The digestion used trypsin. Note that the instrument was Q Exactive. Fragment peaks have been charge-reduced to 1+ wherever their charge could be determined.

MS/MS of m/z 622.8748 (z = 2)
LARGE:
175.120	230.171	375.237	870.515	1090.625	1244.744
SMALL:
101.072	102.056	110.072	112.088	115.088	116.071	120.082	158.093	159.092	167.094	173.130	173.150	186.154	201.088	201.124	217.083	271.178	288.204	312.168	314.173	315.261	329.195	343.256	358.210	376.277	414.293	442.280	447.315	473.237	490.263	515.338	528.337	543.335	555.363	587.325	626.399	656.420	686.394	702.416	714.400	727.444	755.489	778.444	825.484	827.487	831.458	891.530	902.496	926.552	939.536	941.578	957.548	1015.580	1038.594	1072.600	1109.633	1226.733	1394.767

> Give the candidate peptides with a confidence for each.
* [TMT6plex]-LAELVDSLR, 99%

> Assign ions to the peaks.
175.120  y1
288.204  y2
375.237  y3
490.263  y4
702.416  y6
831.458  y7
902.496  y8
343.256  b1
414.293  b2
543.335  b3
656.420  b4
755.489  b5
870.515  b6
957.548  b7
158.093  y1-17
271.178  y2-17
358.210  y3-17
473.237  y4-17
939.536  b7-18
315.261  a1
515.338  a3
1244.744  prec
314.173  internal AEL
102.056  imm(E)
112.088  imm(R-17)
230.171  cleaved tag

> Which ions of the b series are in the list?
b1, b2, b3, b4, b5, b6 and b7.

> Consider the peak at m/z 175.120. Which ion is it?
mz=175.120; ion=y1; description=the last residue (R), charge 1+

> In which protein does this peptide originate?
3-hydroxyisobutyryl-CoA hydrolase (H16_A2291, Q0K9D4), residues 189 to 197.